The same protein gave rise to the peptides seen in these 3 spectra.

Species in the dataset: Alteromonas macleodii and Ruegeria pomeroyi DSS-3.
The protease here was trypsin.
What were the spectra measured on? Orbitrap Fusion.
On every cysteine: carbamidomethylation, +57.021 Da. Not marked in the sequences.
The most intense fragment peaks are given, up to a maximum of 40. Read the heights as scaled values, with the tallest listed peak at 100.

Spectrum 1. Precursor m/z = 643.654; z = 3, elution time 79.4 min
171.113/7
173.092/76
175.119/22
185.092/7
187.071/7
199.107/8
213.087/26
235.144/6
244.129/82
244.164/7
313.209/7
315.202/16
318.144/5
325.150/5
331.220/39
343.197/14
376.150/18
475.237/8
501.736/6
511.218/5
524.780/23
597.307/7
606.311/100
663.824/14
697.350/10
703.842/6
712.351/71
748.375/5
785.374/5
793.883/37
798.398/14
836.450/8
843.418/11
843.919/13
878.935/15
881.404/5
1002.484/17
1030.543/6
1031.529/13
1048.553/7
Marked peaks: y1 +R = 175.119; y2 +R = 331.220; y9 = 1048.553; y9^2 = 524.780; y10^2 +Y = 606.311; y11^2 +D = 663.824; y12^2 +P = 712.351; y13^2 +Y = 793.883; y14^2 +V = 843.418; y15^2 +A = 878.935; b2 +TA = 173.092; b3 +A = 244.129; b4 +V = 343.197; b8 = 881.404; y2-H2O = 313.209; y6-NH3 = 748.375; y9-H2O = 1030.543; y9-NH3 = 1031.529; y10-H2O^2 = 597.307; y12-NH3^2 = 703.842; y13-NH3^2 = 785.374; a4 = 315.202; int AV = 171.113; int PS = 185.092; int PD = 213.087; int YPD = 376.150; y14^2 isotope = 843.919
Sequence: TAAVYPDYPSVVYGDRR (almost certain, 99%)

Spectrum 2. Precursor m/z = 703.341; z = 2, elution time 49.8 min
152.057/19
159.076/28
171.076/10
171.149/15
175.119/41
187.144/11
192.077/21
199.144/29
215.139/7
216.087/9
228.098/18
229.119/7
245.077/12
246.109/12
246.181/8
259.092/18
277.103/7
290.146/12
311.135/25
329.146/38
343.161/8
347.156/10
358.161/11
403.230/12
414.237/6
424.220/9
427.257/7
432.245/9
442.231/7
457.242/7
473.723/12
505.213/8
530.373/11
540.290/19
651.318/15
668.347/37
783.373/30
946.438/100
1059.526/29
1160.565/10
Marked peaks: y1 +R = 175.119; y2 +D = 290.146; y3 +L = 403.230; y4 +H = 540.290; y5 +Q = 668.347; y6 +D = 783.373; y7 +Y = 946.438; y7^2 = 473.723; y8 +I = 1059.526; y9 +T = 1160.565; b2 +TG = 159.076; b3 +S = 246.109; b4 +T = 347.156; y5-NH3 = 651.318; b3-H2O = 228.098; b4-H2O = 329.146; b5-H2O = 442.231; int TI-CO = 187.144; int TI = 215.139; int LD = 229.119
Sequence: TGSTIYDQHLDR (almost certain, 99%)

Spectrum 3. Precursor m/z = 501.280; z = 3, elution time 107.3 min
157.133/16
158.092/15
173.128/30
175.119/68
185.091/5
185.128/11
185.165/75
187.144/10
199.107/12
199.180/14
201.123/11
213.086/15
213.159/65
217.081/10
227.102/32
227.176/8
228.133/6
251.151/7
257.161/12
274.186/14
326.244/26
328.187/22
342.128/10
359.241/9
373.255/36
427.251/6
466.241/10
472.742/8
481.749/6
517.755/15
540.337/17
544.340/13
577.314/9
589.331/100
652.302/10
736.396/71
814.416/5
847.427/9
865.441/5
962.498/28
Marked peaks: y1 +R = 175.119; y2 +V = 274.186; y3 +V = 373.255; y5 +SE = 589.331; y6 +F = 736.396; y7 +E = 865.441; y8 +P = 962.498; y8^2 = 481.749; b2 +VL = 213.159; b3 +I = 326.244; b5 +VD = 540.337; y1-NH3 = 158.092; y2-NH3 = 257.161; y7-H2O = 847.427; y8-H2O^2 = 472.742; a2 = 185.165; int DP-CO = 185.091; int PE-CO = 199.107; int LI-CO = 199.180; int DP = 213.086; int SE = 217.081; int PE = 227.102; int LI = 227.176; int IVD = 328.187; int DPE = 342.128
Sequence: VLIVDPEFSEVVR (almost certain, 99%)

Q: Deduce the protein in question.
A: 3-methylmercaptopropionyl-CoA ligase (SPO0677, Q5LVM3, Ruegeria pomeroyi).

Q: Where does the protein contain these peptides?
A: TGSTIYDQHLDR (2-13), TAAVYPDYPSVVYGDRR (30-46), VLIVDPEFSEVVR (121-133).

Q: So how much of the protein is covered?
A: The coverage comes to 42 of 542 residues, or 8%.